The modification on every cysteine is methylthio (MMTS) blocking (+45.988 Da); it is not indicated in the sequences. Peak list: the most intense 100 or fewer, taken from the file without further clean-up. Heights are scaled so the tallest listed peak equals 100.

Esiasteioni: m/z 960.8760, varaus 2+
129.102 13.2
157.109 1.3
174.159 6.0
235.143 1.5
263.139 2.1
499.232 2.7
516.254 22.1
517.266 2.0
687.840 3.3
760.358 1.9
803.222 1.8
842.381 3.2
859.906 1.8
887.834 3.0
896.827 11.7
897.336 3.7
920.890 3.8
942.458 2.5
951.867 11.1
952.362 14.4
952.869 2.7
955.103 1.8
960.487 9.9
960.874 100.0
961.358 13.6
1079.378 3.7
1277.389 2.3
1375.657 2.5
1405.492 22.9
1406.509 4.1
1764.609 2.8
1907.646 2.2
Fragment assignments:
| m/z | ion |
|---|---|
| 960.874 | parent(2+) |
| 1405.492 | y11 |
| 516.254 | b4 |
| 952.362 | parent-NH3(2+) |
| 129.102 | y1-H2O |
| 951.867 | parent-H2O(2+) |
| 1079.378 | y8 |
| 842.381 | b7 |
| 887.834 | b14(2+) |
| 499.232 | b4-NH3 |
| 952.869 | parent-NH3(2+) isotope |
Best candidate: RPFDPNDRCYECGEK - 60%

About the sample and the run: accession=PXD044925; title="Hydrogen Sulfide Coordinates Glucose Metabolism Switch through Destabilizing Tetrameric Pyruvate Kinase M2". Sample from Homo sapiens. The study asks how hydrogen sulfide alters pyruvate kinase M2 oligomerization and activity in cancer cells. Endogenous PKM2 was immunoprecipitated from NaHS-treated MDA-MB-231 cells after MMTS blocking, then analysed for cysteine sulfhydration sites by LC-MS/MS. Sample conditions: strain: MDA-MB-231; material: cell lysate; treatment: sodium hydrosulfide (NaHS); dose: 100 nM for 30 min; extract: anti-PKM2 immunoprecipitation. Protein digestion was performed with trypsin. How were the ions fragmented? By HCD.